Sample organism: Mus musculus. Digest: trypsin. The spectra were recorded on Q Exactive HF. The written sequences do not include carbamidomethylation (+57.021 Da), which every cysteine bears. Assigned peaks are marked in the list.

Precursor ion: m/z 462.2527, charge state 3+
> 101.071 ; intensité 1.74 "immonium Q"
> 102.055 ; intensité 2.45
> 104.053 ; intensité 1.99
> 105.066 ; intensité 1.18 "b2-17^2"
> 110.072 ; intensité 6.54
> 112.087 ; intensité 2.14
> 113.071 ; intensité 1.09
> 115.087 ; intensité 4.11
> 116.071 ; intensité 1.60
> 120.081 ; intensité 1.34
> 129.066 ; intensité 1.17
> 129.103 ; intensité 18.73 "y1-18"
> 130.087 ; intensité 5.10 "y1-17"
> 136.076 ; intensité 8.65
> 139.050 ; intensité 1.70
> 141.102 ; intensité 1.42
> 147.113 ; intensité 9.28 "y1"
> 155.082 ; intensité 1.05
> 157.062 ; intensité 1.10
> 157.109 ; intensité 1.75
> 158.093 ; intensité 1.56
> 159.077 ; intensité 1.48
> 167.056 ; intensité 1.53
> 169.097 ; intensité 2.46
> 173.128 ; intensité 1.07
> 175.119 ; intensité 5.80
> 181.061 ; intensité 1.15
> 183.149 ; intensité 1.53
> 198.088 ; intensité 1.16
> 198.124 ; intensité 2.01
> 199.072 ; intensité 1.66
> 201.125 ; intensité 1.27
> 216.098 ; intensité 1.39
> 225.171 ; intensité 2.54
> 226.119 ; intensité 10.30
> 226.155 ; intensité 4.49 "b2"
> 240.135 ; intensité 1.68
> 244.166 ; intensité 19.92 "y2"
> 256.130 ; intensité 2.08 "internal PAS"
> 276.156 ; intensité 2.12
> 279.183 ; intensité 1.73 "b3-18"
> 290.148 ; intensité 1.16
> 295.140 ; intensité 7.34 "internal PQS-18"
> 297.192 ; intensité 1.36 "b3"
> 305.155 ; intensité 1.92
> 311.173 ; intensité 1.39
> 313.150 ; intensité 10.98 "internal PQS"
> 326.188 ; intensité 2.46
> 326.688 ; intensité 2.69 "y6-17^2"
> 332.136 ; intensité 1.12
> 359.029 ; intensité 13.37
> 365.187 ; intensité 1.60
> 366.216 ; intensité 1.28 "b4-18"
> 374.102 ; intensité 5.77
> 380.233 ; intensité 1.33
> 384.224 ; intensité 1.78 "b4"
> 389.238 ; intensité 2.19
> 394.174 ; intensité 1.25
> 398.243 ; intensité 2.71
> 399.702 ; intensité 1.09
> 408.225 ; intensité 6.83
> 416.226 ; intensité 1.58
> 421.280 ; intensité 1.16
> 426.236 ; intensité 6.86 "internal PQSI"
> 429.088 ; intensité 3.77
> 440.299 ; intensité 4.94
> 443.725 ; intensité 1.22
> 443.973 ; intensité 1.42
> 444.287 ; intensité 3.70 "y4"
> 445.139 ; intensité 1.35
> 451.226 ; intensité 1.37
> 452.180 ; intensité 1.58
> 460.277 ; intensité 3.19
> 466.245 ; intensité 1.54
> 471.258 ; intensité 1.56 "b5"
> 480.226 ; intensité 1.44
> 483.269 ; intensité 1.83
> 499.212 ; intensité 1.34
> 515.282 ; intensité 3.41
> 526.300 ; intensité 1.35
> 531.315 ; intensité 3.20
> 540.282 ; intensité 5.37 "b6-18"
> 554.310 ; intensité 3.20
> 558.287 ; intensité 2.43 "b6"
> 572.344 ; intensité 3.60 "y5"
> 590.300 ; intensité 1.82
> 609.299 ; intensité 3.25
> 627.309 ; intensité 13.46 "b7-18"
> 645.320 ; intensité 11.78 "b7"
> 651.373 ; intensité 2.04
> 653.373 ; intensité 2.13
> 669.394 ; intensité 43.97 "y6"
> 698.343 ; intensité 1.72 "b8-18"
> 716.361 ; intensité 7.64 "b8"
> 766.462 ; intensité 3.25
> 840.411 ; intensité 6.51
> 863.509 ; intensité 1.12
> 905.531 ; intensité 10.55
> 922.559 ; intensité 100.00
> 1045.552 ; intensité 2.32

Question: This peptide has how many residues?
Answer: The peptide is 14 residues long.

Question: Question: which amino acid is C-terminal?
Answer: Lysine, written K.

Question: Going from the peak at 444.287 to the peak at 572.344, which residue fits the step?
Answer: The peaks are 128.057 apart, matching glutamine (Q) with residue mass 128.059.

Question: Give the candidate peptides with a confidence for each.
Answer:
1. KPASSSSAPQSIPK, very strong, 99%
Likely also present: RIVAPPGGR, 2+, precursor 461.78. Ions: y1 (175.119) | b4 (440.299) | y5 (483.269) | y7 (653.373) | y8 (766.462)